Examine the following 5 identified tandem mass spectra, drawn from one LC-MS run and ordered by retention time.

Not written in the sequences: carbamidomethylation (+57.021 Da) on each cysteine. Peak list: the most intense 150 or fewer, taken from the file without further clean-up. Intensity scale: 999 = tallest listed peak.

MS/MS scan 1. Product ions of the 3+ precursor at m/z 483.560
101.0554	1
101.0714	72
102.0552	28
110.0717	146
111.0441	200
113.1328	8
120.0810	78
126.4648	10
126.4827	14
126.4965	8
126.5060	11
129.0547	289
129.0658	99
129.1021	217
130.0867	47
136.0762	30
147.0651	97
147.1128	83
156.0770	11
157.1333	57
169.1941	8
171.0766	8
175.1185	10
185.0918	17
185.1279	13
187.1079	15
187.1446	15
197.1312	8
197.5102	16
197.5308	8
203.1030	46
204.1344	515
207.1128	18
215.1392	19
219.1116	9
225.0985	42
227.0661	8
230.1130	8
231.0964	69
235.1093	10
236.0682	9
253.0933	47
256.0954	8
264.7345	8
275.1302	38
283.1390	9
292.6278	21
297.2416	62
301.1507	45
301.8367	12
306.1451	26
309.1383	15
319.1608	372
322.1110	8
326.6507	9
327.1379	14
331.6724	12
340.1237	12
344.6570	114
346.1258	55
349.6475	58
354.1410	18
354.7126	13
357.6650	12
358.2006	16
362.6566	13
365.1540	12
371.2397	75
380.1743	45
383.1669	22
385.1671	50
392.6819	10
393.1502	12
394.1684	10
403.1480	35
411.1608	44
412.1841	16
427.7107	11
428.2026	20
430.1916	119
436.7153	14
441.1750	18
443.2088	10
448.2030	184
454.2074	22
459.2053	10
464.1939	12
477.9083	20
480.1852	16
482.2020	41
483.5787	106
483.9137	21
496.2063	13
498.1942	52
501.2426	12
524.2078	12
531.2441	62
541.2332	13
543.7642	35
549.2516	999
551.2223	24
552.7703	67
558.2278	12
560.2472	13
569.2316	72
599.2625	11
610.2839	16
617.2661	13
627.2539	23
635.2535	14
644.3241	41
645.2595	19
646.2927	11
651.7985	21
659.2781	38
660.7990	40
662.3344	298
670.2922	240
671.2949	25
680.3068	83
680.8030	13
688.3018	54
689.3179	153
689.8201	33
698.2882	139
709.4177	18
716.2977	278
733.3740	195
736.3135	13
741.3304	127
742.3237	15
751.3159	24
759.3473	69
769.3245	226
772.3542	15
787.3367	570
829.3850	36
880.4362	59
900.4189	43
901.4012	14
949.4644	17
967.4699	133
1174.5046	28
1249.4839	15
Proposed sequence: AGTDHSFAITEDGK
P(correct): 0.99
Modifications: none | Molecular formula: C61H93N17O24 | From protein: RCC1-like domain-containing protein (SMACR_00722, A0A8S9A1E7) | Position in protein: 553-566 | Order taken from the database: none
Peak identities: y5+ at 549.2516; b8+ at 787.3367; y2+ at 204.1344; y3+ at 319.1608; y6+ at 662.3344; b7+ at 716.2977; b8-H2O+ at 769.3245; y1-H2O+ at 129.1021; y7+ at 733.3740; y4+ at 448.2030; y13++ at 689.3179; imm(H) at 110.0717; b7-H2O+ at 698.2882; y9+ at 967.4699; y4-H2O+ at 430.1916; b2+ at 129.0658; y13-H2O++ at 680.3068; y1+ at 147.1128; imm(F) at 120.0810; b6+ at 569.2316; a2+ at 101.0714; a8+ at 759.3473; internal-TE at 231.0964; y10++ at 552.7703; y5-H2O+ at 531.2441; y8+ at 880.4362; b7-H2O++ at 349.6475; internal-AI-CO at 157.1333; internal-TED at 346.1258; a7+ at 688.3018; b8-H2O++ at 385.1671; internal-DH at 253.0933; y1-NH3+ at 130.0867; internal-TE-CO at 203.1030; y3-H2O+ at 301.1507; internal-GTDH at 411.1608; b9+ at 900.4189; internal-HS at 225.0985; y6-H2O+ at 644.3241; y5++ at 275.1302; y10-H2O++ at 543.7642; internal-TEDG at 403.1480; y13++ M+1 at 689.8201; imm(E) at 102.0552; internal-SFA at 306.1451; b6-H2O+ at 551.2223; y12-H2O++ at 651.7985; internal-IT at 215.1392; internal-TDH at 354.1410; internal-TDHS at 441.1750; internal-SF-CO at 207.1128; y9-H2O+ at 949.4644; y11++ at 610.2839; y2-NH3+ at 187.1079; internal-IT-CO at 187.1446; a6+ at 541.2332; internal-AI at 185.1279; y13-H2O++ M+1 at 680.8030; b5-H2O+ at 464.1939; internal-DHS at 340.1237; y6++ at 331.6724; b10++ at 501.2426; internal-SF at 235.1093; internal-ITED at 459.2053; b8++ at 394.1684; internal-FA at 219.1116; b3+ at 230.1130

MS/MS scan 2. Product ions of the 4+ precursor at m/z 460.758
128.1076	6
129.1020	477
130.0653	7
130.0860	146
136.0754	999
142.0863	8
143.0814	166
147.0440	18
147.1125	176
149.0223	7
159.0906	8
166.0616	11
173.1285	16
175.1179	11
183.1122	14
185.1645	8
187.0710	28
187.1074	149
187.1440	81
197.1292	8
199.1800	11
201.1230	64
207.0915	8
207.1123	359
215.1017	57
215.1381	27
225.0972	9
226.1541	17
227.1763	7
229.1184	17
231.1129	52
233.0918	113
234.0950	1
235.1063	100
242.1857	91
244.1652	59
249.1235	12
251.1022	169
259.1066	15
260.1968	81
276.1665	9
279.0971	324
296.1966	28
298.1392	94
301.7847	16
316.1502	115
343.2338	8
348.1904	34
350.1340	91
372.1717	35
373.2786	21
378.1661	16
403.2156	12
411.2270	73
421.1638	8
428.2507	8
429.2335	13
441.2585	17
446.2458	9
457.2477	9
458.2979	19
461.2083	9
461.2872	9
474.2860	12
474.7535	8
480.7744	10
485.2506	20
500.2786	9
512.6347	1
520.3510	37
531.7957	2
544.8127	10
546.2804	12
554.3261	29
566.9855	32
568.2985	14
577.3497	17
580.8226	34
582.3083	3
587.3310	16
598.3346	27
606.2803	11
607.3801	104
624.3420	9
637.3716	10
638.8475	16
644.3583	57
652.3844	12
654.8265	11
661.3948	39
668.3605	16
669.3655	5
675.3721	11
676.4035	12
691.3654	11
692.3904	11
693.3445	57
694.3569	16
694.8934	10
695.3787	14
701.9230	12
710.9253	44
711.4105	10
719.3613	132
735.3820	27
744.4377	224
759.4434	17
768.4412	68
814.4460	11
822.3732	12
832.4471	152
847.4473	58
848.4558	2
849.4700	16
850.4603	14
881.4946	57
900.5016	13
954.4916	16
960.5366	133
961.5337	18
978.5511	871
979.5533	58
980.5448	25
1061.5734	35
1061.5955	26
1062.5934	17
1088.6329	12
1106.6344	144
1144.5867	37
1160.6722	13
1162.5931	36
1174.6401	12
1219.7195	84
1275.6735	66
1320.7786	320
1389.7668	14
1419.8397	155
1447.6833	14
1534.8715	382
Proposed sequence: AAYDVTLKPHHSFLIK
P(correct): 0.99
Modifications: none | Molecular formula: C87H134N22O22 | From protein: Glycolipid transfer protein domain-containing protein (SMACR_01205, A0A8S8ZVZ2) | Position in protein: 135-150 | Order taken from the database: none
Peak identities: imm(Y) at 136.0754; y8+ at 978.5511; y1-H2O+ at 129.1020; y13+ at 1534.8715; internal-AY-CO at 207.1123; internal-YD at 279.0971; y11+ at 1320.7786; y6+ at 744.4377; y1+ at 147.1125; internal-YD-CO at 251.1022; b2+ at 143.0814; y12+ at 1419.8397; internal-DV-CO at 187.1074; y1-NH3+ at 130.0860; y9+ at 1106.6344; y8-H2O+ at 960.5366; internal-PHHSFL at 719.3613; internal-DVT at 316.1502; y5+ at 607.3801; internal-AY at 235.1063; internal-DVT-H2O at 298.1392; internal-AYD at 350.1340; y2-H2O+ at 242.1857; y10+ at 1219.7195; y2+ at 260.1968; y3++ at 187.1440; internal-VT at 201.1230; y8+ M+1 at 979.5533; b15++ at 847.4473; y7+ at 881.4946; internal-DV at 215.1017; y4+ at 520.3510; internal-SFL at 348.1904; internal-TL at 215.1381; y3+ at 373.2786; internal-HSFL at 485.2506; y8-H2O+ M+1 at 961.5337; internal-KP at 226.1541; y7++ at 441.2585; internal-YDV at 378.1661; internal-VT-CO at 173.1285; y14++ at 849.4700; internal-VT-H2O at 183.1122; internal-DVTL at 429.2335; y9-H2O+ at 1088.6329; y11-NH3++ at 652.3844; internal-LI-CO at 199.1800; internal-PHHSF at 606.2803; y8-H2O++ at 480.7744; internal-HS at 225.0972; internal-TL-H2O at 197.1292; internal-TLK at 343.2338; internal-LI at 227.1763

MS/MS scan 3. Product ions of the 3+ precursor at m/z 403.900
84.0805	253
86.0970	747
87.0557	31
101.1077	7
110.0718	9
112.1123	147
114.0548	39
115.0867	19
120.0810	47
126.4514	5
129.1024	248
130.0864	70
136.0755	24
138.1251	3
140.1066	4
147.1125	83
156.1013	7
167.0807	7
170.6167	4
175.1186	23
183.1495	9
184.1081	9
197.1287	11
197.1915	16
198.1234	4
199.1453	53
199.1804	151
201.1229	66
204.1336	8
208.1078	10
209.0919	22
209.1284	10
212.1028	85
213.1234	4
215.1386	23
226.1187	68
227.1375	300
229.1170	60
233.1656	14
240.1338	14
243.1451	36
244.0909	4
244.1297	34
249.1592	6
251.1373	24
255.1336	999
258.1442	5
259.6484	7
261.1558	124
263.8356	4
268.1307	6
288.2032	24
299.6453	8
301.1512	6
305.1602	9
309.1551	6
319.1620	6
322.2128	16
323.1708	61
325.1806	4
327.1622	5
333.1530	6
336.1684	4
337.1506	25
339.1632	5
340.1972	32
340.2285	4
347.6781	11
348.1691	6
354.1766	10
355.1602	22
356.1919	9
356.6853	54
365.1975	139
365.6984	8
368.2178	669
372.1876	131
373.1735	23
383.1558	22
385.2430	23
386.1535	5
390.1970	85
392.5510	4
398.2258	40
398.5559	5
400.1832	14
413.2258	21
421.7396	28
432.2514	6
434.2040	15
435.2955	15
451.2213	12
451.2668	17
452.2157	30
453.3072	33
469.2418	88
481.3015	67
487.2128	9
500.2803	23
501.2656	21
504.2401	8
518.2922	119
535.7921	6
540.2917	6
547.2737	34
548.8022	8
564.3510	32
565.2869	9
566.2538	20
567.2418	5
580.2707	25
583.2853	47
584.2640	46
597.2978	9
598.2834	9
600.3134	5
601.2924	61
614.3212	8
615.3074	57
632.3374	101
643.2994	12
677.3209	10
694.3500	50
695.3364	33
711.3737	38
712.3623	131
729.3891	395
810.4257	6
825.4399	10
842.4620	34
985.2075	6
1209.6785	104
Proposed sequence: [Delta:H(2)C(2)]-IDIIPNKENK
P(correct): 0.90
Modifications: an acetaldehyde adduct on the N-terminus | From protein: Histidine kinase/HSP90-like ATPase domain-containing protein (SMACR_04445, A0A8S8ZWW4) | Position in protein: 65-74 | Order taken from the database: none
Peak identities: b2+ at 255.1336; imm(L/I) at 86.0970; b3+ at 368.2178; y6+ at 729.3891; a2+ at 227.1375; imm(K-NH3) at 84.0805; y1-H2O+ at 129.1024; a1+ at 112.1123; y6++ at 365.1975; y6-NH3+ at 712.3623; y3-H2O+ at 372.1876; y2+ at 261.1558; y4+ at 518.2922; prec+ at 1209.6785; y5+ at 632.3374; internal-PNKE at 469.2418; y3+ at 390.1970; internal-PN at 212.1028; y1+ at 147.1125; y1-NH3+ at 130.0864; b4+ at 481.3015; internal-DI-CO at 201.1229; internal-DI at 229.1170; y5-NH3+ at 615.3074; y6-NH3++ at 356.6853; internal-PNKEN at 583.2853; prec-NH3+++ at 398.2258; y6-H2O+ at 711.3737; y2-H2O+ at 243.1451; y2-NH3+ at 244.1297; a4+ at 453.3072; internal-PNK at 340.1972; imm(N) at 87.0557; y7++ at 421.7396; y4-NH3++ at 251.1373; y4-H2O+ at 500.2803; y3-NH3+ at 373.1735; y7-NH3++ at 413.2258; y4-NH3+ at 501.2656; internal-KE-H2O at 240.1338; y7-NH3+ at 825.4399; internal-PN-CO at 184.1081; y6-H2O++ at 356.1919; y6++ M+1 at 365.6984; y5-H2O+ at 614.3212; y4++ at 259.6484; imm(K) at 101.1077; y9++ at 535.7921; internal-KE at 258.1442; internal-EN at 244.0909; b1+ at 140.1066

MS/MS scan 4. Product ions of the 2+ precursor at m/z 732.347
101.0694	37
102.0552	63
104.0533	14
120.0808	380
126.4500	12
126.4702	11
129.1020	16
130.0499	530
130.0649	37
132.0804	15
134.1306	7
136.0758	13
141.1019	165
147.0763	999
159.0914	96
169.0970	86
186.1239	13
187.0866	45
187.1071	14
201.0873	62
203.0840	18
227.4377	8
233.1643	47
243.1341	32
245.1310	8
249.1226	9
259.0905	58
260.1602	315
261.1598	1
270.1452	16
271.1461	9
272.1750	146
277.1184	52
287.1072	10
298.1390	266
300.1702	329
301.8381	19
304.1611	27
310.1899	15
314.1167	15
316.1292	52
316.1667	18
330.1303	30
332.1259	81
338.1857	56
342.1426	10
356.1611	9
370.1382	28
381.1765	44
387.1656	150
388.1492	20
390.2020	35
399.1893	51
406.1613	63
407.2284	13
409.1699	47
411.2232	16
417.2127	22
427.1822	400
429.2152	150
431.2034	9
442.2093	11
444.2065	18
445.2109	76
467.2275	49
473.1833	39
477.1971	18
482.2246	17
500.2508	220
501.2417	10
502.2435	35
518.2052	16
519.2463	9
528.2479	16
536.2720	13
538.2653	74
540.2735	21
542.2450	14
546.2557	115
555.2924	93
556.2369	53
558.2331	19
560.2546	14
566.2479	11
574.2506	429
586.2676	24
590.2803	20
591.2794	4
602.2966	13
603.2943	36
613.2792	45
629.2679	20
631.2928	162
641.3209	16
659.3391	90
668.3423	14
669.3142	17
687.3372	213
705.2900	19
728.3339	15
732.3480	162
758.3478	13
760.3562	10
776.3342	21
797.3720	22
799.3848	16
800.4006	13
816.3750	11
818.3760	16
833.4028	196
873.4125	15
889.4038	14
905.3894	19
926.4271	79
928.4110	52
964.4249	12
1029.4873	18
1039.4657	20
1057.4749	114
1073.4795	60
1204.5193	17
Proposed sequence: LWEAMPAEEFIQ
P(correct): 0.99
Modifications: none | Molecular formula: C68H98N14O20S | Order taken from the database: L1-W2
Peak identities: y1+ at 147.0763; y1-NH3+ at 130.0499; internal-PAEEF at 574.2506; internal-PAEE at 427.1822; imm(F) at 120.0808; b2+ at 300.1702; y2+ at 260.1602; internal-PAE at 298.1390; b4+ at 500.2508; internal-PAEEFI at 687.3372; y7+ at 833.4028; internal-PA-CO at 141.1019; b5+ at 631.2928; prec++ at 732.3480; b3+ at 429.2152; internal-WEA at 387.1656; a2+ at 272.1750; b9+ at 1057.4749; imm(W) at 159.0914; internal-PA at 169.0970; internal-EAM at 332.1259; imm(E) at 102.0552; internal-EEF at 406.1613; internal-EA at 201.0873; internal-EE at 259.0905; b8+ at 928.4110; internal-WE at 316.1292; internal-EF at 277.1184; internal-FI-CO at 233.1643; b5-H2O+ at 613.2792; imm(Q) at 101.0694; a5+ at 603.2943; y3-NH3+ at 390.2020; y2-NH3+ at 243.1341; internal-AEE at 330.1303; b9-H2O+ at 1039.4657; internal-EEF-H2O at 388.1492; internal-AM at 203.0840; internal-AEEF at 477.1971; b10+ at 1204.5193; internal-WEAM at 518.2052; b7+ at 799.3848; b6+ at 728.3339; internal-EAM-H2O at 314.1167; imm(M) at 104.0533; y3+ at 407.2284; y4+ at 536.2720; y8+ at 964.4249; y7-NH3+ at 816.3750; y4-NH3+ at 519.2463; internal-EF-CO at 249.1226; internal-FI at 261.1598

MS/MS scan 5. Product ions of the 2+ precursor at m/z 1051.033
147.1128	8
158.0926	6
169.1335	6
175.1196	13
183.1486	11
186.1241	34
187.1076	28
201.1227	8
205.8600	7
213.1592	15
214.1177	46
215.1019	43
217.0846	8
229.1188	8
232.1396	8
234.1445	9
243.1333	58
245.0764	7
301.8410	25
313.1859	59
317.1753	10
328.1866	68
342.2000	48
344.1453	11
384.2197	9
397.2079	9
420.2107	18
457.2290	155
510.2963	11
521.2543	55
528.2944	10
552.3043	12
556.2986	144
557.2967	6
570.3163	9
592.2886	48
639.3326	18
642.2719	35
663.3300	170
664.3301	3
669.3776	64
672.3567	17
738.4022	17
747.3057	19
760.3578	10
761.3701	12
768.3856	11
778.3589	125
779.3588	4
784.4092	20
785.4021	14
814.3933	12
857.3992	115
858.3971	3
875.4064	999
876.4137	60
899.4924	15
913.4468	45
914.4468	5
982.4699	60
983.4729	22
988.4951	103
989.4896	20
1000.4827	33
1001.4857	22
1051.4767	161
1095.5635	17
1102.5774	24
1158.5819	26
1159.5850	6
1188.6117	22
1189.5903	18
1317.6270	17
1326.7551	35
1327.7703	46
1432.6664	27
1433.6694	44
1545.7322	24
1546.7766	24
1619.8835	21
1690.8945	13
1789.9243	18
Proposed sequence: DVLEVLDESLIPN[Deamidated]AATGESK
P(correct): 0.99
Modifications: deamidation on N13 | Molecular formula: C90H149N21O36 | From protein: 14-3-3 domain-containing protein (SMACR_04577, A0A8S9A2I6) | Position in protein: 79-98 | Order taken from the database: D1-V2, G17-E18
Peak identities: y9+ at 875.4064; y7+ at 663.3300; b4+ at 457.2290; b5+ at 556.2986; y8+ at 778.3589; y9-H2O+ at 857.3992; y10+ at 988.4951; b3+ at 328.1866; b6+ at 669.3776; y9+ M+1 at 876.4137; b9-H2O+ at 982.4699; internal-LE at 243.1333; y5+ at 521.2543; internal-VLE at 342.2000; y6+ at 592.2886; b8+ at 913.4468; y14+ M+1 at 1433.6694; b2+ at 215.1019; b9+ at 1000.4827; a2+ at 187.1076; y14+ at 1432.6664; b9+ M+1 at 1001.4857; y12+ at 1188.6117; b9-H2O+ M+1 at 983.4729; b7+ at 784.4092; y10+ M+1 at 989.4896; y4+ at 420.2107; b10-H2O+ at 1095.5635; internal-VL at 213.1592; y16-NH3++ at 814.3933; y8-H2O+ at 760.3578; internal-IPN[Deamidated]A at 397.2079; y2+ at 234.1445; internal-SL at 201.1227; internal-EV at 229.1188; y1+ at 147.1128; internal-DE at 245.0764; b5+ M+1 at 557.2967; b8+ M+1 at 914.4468; y8+ M+1 at 779.3588; y7+ M+1 at 664.3301; y9-H2O+ M+1 at 858.3971

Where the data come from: The sample comes from Sordaria macrospora. Conditions of this sample: strain: R19027 (wild type); genotype: wild type; genome: PRJNA391581; material: mycelium; time: 7 days; medium: BMM liquid medium; method: trypsin digestion, pH 8. The protease used was trypsin.